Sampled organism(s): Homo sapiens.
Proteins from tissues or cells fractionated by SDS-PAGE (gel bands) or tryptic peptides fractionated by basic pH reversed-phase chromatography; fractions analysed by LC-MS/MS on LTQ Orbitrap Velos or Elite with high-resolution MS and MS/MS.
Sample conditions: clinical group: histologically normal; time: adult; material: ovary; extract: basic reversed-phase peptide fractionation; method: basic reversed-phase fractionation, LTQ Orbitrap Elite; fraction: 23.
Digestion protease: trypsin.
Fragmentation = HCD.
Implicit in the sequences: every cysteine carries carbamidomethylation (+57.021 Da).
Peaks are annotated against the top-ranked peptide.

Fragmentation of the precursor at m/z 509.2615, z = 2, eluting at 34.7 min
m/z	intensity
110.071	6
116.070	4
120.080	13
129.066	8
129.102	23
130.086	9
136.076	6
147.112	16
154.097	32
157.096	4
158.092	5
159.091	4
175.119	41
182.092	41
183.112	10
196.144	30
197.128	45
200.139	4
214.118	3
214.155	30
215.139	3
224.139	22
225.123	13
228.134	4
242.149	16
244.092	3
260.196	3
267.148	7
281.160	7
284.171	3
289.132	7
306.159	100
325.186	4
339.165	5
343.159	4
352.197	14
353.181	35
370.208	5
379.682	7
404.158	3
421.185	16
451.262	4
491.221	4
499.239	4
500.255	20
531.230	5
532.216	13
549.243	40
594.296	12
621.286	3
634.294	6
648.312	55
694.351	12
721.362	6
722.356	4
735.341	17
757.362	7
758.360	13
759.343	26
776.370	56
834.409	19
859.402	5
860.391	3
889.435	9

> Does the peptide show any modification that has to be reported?
No, nothing to report.

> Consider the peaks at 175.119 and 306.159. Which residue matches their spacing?
The spacing of 131.040 matches methionine (M), whose residue mass is 131.040.

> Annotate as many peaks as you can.
y1+ = 175.12 | y2+ = 306.16 | y3+ = 421.19 | y4+ = 549.24 | y5+ = 648.31 | y6+ = 776.37 | b2+ = 242.15 | b3+ = 370.21 | y1-NH3+ = 158.09 | y2-NH3+ = 289.13 | y3-NH3+ = 404.16 | y4-H2O+ = 531.23 | y4-NH3+ = 532.22 | y6-H2O+ = 758.36 | y6-NH3+ = 759.34 | y6-H2O++ = 379.68 | b2-H2O+ = 224.14 | b2-NH3+ = 225.12 | b3-H2O+ = 352.20 | b3-NH3+ = 353.18 | b4-H2O+ = 451.26 | b6-H2O+ = 694.35 | a2+ = 214.16 | p-H2O++ = 500.26 | internal-QV-CO = 200.14 | internal-QV = 228.13 | internal-QD = 244.09 | internal-VQD = 343.16

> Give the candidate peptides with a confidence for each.
QLQVQDMR (prob. 99%)

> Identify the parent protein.
Rootletin (CROCC, Q5TZA2), residues 532 to 539.